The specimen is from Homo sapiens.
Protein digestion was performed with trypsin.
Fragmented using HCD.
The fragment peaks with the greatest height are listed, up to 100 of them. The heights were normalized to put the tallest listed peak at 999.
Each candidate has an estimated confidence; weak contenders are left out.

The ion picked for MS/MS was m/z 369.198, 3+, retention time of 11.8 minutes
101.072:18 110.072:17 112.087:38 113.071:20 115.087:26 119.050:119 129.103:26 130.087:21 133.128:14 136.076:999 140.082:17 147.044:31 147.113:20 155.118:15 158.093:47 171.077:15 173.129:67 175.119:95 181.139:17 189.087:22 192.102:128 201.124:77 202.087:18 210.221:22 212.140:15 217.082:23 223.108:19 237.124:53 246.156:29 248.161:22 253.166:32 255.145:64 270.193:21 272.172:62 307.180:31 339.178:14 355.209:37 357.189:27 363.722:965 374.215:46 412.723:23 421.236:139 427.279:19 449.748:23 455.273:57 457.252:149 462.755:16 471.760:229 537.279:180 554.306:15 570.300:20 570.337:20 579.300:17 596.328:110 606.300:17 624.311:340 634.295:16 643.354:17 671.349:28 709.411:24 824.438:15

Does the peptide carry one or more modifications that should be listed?
No, there is none to report.

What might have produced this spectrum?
{"YTDIRGQPR": 0.99}

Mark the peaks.
* 175.119 = y1
* 272.172 = y2
* 457.252 = y4
* 307.180 = y5^2+
* 363.722 = y6^2+
* 421.236 = y7^2+
* 471.760 = y8^2+
* 158.093 = y1-NH3
* 255.145 = y2-NH3
* 596.328 = y5-NH3
* 709.411 = y6-NH3
* 355.209 = y6-NH3^2+
* 824.438 = y7-NH3
* 412.723 = y7-NH3^2+
* 462.755 = y8-H2O^2+
* 237.124 = a2
* 189.087 = internal TD-CO
* 217.082 = internal TD
* 270.193 = internal IR
* 455.273 = internal IRGQ
* 101.072 = imm. Q
* 112.087 = imm. R-NH3
* 136.076 = imm. Y